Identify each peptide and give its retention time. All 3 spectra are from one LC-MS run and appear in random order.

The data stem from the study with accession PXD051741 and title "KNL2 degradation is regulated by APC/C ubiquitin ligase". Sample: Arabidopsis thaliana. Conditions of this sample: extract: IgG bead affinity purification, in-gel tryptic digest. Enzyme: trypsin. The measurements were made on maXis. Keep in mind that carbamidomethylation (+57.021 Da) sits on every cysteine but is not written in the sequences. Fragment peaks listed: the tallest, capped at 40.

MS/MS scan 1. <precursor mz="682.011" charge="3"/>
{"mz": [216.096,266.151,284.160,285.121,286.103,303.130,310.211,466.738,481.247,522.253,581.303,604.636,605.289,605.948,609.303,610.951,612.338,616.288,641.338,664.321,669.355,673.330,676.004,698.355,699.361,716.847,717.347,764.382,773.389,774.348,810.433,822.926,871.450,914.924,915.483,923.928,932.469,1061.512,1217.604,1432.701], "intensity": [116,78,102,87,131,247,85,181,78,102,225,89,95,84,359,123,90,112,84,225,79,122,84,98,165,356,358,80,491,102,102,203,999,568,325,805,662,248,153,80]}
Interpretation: TNSPVISQGVEPHGTHVER - 99%
Fragment ions: b2+ 216.096, int SPV-H2O 266.151, int SPV 284.160, b3-H2O+ 285.121, b3-NH3+ 286.103, b3+ 303.130, int PVI 310.211, y8++ 466.738, b5-H2O+ 481.247, y9-H2O++ 522.253, y16+++ 581.303, y11++ 609.303, b6+ 612.338, y5+ 641.338, y12-H2O++ 664.321, y12++ 673.330, parent-H2O+++ 676.004, y6+ 698.355, b7+ 699.361, y13++ 716.847, y13++ isotope 717.347, y14-H2O++ 764.382, y14++ 773.389, y15++ 822.926, y16++ 871.450, y8+ 932.469, y9+ 1061.512, y11+ 1217.604, y13+ 1432.701
RT (min): 21.9

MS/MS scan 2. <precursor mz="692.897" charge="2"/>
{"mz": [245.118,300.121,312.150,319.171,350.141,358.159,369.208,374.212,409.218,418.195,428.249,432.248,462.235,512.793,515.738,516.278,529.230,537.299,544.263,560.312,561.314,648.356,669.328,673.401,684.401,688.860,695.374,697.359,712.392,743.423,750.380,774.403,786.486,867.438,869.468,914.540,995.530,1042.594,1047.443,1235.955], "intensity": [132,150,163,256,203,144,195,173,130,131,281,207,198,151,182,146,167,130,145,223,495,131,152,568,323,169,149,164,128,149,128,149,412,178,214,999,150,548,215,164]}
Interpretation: GTALQQLLQLSGR - 99%
Fragment ions: y3+ 319.171, y4+ 432.248, y9-H2O++ 512.793, y5+ 560.312, y6+ 673.401, a7+ 684.401, b7-NH3+ 695.374, b7+ 712.392, y7+ 786.486, y8+ 914.540, y9+ 1042.594
RT (min): 57.1

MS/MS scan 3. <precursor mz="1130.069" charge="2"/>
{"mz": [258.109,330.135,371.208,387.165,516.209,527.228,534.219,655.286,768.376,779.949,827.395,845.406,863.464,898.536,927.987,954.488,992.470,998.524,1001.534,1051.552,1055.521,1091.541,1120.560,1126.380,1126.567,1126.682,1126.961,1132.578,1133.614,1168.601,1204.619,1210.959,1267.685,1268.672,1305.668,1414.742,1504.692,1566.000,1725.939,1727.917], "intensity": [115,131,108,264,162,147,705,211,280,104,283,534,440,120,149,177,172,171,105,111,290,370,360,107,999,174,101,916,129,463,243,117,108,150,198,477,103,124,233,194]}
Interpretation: EAGFEPTLFVLTSVIQCYGK - 99%
Fragment ions: b3+ 258.109, b4-H2O+ 387.165, b5-H2O+ 516.209, y4+ 527.228, b5+ 534.219, y5+ 655.286, y6+ 768.376, b8-H2O+ 827.395, b8+ 845.406, y15++ 863.464, y16++ 927.987, b9+ 992.470, y17++ 1001.534, y9+ 1055.521, b10+ 1091.541, y10+ 1168.601, b11+ 1204.619, y11+ 1267.685, b12+ 1305.668, y12+ 1414.742, y15+ 1725.939
RT (min): 80.1